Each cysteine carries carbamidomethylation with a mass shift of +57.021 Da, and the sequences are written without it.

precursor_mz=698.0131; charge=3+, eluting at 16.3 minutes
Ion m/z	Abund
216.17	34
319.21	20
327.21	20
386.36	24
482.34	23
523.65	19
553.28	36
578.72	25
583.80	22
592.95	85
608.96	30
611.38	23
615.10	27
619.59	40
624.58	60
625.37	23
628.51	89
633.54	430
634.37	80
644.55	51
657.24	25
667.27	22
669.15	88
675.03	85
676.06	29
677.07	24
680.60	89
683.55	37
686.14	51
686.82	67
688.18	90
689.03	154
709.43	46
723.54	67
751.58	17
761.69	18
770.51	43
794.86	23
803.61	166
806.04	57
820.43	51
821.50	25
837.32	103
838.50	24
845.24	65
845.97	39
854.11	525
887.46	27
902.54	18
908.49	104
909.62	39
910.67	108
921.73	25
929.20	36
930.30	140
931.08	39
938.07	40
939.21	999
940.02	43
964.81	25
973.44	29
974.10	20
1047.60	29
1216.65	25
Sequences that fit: {"SKGITCASAGNHAQGVAYTAK": 0.99}
Modifications: only the fixed ones
Monoisotopic mass: 2091.0167 Da
Protein's organism: Staphylococcus aureus
Neutral mass: 2091.017 Da
Order not fixed by the main ion series: G10-N11, G15-V16
Peaks accounted for: 939.21 y19²⁺; 854.11 y17²⁺; 803.61 y16²⁺; 930.30 y19-H2O²⁺ or y19-NH3²⁺; 910.67 y18²⁺; 908.49 y9; 837.32 y8; 688.18 y14²⁺; 628.51 b13²⁺; 669.15 y20³⁺; 592.95 b12²⁺; 723.54 y15²⁺; 806.04 b17²⁺; 644.55 y13²⁺; 820.43 y8-NH3; 709.43 y7; 770.51 b16²⁺; 938.07 b19²⁺; 909.62 y9 isotope; 553.28 y5; 216.17 b2; 608.96 y12²⁺; 973.44 b20²⁺; 1047.60 b11; 887.46 b18²⁺; 1216.65 y12; 821.50 y8-NH3 isotope; 386.36 b4; 838.50 y8 isotope; 482.34 y4; 319.21 y3

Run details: Taxon: Staphylococcus aureus subsp. aureus str. Newman. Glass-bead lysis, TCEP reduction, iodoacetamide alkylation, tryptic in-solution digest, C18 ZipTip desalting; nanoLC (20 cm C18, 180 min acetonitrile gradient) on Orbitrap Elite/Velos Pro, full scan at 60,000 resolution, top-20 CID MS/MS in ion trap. Conditions of this sample: strain: Newman; material: cells; medium: chemically defined medium without methionine; treatment: methionine addition after methionine deprivation; dose: 10 mM methionine; time: 240 min after methionine addition; method: Orbitrap Elite, label-free. Cleaved with trypsin. MS/MS fragmentation: CID. Fragment m/z values are accurate only to about 0.5.